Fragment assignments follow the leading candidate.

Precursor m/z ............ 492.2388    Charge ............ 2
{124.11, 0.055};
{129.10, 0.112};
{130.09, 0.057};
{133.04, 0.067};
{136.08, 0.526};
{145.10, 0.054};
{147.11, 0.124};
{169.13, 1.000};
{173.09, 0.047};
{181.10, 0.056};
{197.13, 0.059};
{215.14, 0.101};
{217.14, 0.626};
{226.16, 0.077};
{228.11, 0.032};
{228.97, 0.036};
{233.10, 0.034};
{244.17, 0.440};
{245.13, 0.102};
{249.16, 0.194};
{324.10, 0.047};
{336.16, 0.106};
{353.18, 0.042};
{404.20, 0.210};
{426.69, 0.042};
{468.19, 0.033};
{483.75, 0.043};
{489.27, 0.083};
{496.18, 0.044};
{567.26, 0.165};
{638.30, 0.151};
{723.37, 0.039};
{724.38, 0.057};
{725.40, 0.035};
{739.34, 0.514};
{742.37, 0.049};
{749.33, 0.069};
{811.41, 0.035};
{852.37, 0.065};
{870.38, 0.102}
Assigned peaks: 147.11 y_1 +K; 244.17 y_2 +P; 404.20 y_3 +C[+57.0215]; 567.26 y_4 +Y; 638.30 y_5 +A; 739.34 y_6 +T; 870.38 y_7 +M; 245.13 b_2 +LM; 129.10 y_1-H2O; 130.09 y_1-NH3; 226.16 y_2-H2O; 852.37 y_7-H2O; 426.69 y_7-H2O++; 217.14 a_2; 145.10 internal-TA-CO; 173.09 internal-TA; 233.10 internal-MT; 324.10 internal-YC[+57.0215]; 336.16 internal-TAY; 496.18 internal-TAYC[+57.0215]; 133.04 immonium C(cam); 136.08 immonium Y
Shortlist:
1. LMTAYC[+57.0215]PK [0.99]
Molecular formula: C43H70N10O12S2
Theoretical neutral mass: 982.4616 Da
Precursor error: +1.5 ppm
Bonds covered: 7 of 7
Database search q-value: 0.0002

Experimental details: Experimental condition: organism: Metallosphaera javensis; material: whole cells; treatment: none (host monoculture). The digest was prepared with trypsin. Instrument: Orbitrap Exploris 480; fragmentation: HCD.